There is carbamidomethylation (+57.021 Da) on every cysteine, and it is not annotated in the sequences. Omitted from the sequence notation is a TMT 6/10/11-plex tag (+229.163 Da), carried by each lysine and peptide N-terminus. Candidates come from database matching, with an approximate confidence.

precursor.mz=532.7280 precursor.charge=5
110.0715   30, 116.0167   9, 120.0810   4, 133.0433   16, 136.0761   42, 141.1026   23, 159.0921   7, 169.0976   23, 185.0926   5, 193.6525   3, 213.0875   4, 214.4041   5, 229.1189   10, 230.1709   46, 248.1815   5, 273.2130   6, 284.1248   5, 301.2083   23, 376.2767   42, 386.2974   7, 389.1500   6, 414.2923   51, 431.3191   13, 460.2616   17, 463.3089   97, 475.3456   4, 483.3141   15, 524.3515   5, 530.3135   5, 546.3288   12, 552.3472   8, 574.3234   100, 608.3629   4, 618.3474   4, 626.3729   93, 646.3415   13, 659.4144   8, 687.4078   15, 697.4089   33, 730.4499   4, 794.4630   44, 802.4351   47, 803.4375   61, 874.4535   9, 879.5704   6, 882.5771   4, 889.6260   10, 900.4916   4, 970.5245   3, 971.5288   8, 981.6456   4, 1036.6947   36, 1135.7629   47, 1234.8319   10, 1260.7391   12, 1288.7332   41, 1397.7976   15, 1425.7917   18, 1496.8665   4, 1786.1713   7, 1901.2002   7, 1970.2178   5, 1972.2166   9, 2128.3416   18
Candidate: TEWLDGKHVVFGKVK
Probability: 99%
PTMs: only the fixed ones | Formula: C114[13C]16H207N25[15N]4O29 | Precursor error: +0.1 ppm | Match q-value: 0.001 | Protein's organism: Homo sapiens | Order not fixed by the main ion series: T1-E2, G6-K7, G12-K13
What each peak is:
H immonium	110.0715
F immonium	120.0810
W immonium	159.0921
whole tag	230.1709
y1	376.2767
b2	460.2616
y2	475.3456
internal DGK	530.3135
internal GKH	552.3472
a3	618.3474
b3	646.3415
b5	874.4535
y4	889.6260
y5	1036.6947
y6	1135.7629
y7	1234.8319
a7	1260.7391
b7	1288.7332
a8	1397.7976
b8	1425.7917
y10	1786.1713
y11	1901.2002

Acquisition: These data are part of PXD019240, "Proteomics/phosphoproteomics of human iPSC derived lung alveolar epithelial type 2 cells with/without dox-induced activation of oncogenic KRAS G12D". The sample originates from Homo sapiens. Experimental condition: strain: iPSC line with NKX2-1 GFP and SFTPC tdTomato reporters; material: iPSC-derived alveolar epithelial type 2 cells; genotype: doxycycline-inducible KRAS G12D in AAVS1; extract: whole proteome; tmt mix: doxycycline vs vehicle. Protease for the digest: trypsin. Instrument used: Q Exactive HF-X. These are deconvoluted peaks, so an ion of higher charge, the precursor included, can appear at its 1+ m/z.